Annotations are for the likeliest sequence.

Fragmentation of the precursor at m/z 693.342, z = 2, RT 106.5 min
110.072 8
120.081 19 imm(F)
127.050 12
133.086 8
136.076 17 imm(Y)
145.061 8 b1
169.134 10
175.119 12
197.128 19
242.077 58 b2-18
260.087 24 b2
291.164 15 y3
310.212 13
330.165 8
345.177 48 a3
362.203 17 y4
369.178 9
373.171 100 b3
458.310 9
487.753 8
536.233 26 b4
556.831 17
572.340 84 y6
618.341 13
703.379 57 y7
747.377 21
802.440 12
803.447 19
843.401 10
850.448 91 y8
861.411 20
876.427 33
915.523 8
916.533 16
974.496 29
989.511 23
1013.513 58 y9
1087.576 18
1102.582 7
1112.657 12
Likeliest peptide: [Carbamyl]-TDLYFMPLAGSK
Probability: 0.99
Modifications: carbamylation on the N-terminus; Elemental formula: C63H96N14O19S; Calculated mass: 1384.6697 Da; Explained intensity: 63%; Protein's organism: Homo sapiens; Order not fixed by the main ion series: P7-L8, G10-K12

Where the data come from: Organism(s): Homo sapiens. Recorded for this sample: strain: U2OS; extract: His10-SUMO-2 conjugate purification (denaturing). enzyme=trypsin. Spectra were acquired by HCD fragmentation.